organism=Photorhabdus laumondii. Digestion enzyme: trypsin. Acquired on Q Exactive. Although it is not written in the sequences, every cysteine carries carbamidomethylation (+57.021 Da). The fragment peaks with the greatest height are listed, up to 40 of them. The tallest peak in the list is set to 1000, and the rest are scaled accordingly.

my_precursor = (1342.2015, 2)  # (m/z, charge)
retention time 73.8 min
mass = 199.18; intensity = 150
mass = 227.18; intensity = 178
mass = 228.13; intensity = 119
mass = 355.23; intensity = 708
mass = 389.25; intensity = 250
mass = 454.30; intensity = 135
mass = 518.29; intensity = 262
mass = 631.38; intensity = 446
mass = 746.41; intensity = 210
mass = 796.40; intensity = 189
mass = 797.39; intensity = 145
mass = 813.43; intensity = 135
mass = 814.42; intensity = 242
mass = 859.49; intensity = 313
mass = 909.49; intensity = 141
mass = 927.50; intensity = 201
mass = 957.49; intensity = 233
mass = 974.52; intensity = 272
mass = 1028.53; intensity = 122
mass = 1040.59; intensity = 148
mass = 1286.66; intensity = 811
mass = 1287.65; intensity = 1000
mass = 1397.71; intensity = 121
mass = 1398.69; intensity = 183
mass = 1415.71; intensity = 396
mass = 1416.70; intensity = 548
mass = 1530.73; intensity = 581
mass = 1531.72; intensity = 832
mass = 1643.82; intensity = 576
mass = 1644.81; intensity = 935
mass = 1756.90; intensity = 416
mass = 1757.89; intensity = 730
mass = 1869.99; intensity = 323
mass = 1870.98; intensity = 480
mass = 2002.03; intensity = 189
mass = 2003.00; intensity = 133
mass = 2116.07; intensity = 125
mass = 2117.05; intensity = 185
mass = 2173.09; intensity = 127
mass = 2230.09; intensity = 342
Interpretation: LLQVGGN[Deamidated]MLLLDEPTNDLDIETLR, probability 0.85
PTMs: deamidation on N7
Chemical formula: C116H195N29O41S
Precursor mass error: +3.7 ppm
Matched intensity: 95%
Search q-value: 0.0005
Organism: Photorhabdus laumondii
Observed mass: 2682.388 Da
Residues whose order the peaks leave open: N7-M8, P14-N16, T22-R24
Peaks accounted for:
- a2, 199.18
- b2, 227.18
- internal-QV, 228.13
- b3, 355.23
- y3, 389.25
- b4, 454.30
- y4, 518.29
- y5, 631.38
- y6, 746.41
- b8-H2O, 796.40
- b8-NH3, 797.39
- b8, 814.42
- y7, 859.49
- b9-H2O, 909.49
- b9, 927.50
- y8-NH3, 957.49
- y8, 974.52
- b10, 1040.59
- y11, 1286.66
- y11 isotope, 1287.65
- y12-NH3, 1398.69
- y12, 1415.71
- y12 isotope, 1416.70
- y13, 1530.73
- y13 isotope, 1531.72
- y14, 1643.82
- y14 isotope, 1644.81
- y15, 1756.90
- y15 isotope, 1757.89
- y16, 1869.99
- y16 isotope, 1870.98
- y18, 2116.07
- y18 isotope, 2117.05
- y19, 2173.09
- y20, 2230.09